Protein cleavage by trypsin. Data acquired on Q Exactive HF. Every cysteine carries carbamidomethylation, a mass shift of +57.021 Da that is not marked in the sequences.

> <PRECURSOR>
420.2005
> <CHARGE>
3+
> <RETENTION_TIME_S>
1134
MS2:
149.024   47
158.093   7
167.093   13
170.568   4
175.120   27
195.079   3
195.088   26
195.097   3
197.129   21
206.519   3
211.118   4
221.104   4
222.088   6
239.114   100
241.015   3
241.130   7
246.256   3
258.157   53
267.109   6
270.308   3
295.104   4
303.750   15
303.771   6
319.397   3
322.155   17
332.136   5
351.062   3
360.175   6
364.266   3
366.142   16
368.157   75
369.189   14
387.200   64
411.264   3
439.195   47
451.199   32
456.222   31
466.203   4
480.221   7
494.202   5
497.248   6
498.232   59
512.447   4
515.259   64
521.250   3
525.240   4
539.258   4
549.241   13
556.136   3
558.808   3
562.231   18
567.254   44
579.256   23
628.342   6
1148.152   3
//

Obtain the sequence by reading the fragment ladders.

From precursor m/z 420.2005 and charge 3+, the neutral mass comes to 1257.580 Da.

y ladder, starting at 19.018 for water plus a proton, read from the C-terminus:
y1 175.120: +156.102 = R
y2 322.155: +147.035 = M(+15.99)
y3 451.199: +129.044 = E
y4 579.256: +128.057 = Q
Between the last y ion and the whole peptide (MH+): 679.33 = a gap, not read here

b series, N-terminal residue first, counted from a proton (1.007):
b2 239.114: +238.107 = maybe H + T; order not shown
b3 368.157: +129.043 = E
b4 439.195: +71.038 = A
b5 567.254: +128.059 = Q

Across the two ladders, b 567.254 to the complement of y 579.256: 113.08 = L/I

What the steps support is (238.107 Da)EAQLQEM[Oxidation]R; they leave the rest open. L is written for L/I.

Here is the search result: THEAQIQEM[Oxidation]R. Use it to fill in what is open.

238.107: TH, 238.107 by calculation
The peptide's calculated mass is 1257.577 Da.

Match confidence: confident, 99%
Annotated peaks: 158.09 (y1-NH3+) | 175.12 (y1+) | 211.12 (a2+) | 221.10 (b2-H2O+) | 239.11 (b2+) | 258.16 (y2-CH4SO+) | 267.11 (int HE) | 322.16 (y2+) | 368.16 (b3+) | 387.20 (y3-CH4SO+) | 439.20 (b4+) | 451.20 (y3+) | 466.20 (int HEAQ) | 515.26 (y4-CH4SO+) | 539.26 (a5+) | 549.24 (b5-H2O+) | 562.23 (y4-NH3+) | 567.25 (b5+) | 579.26 (y4+) | 628.34 (y5-CH4SO+)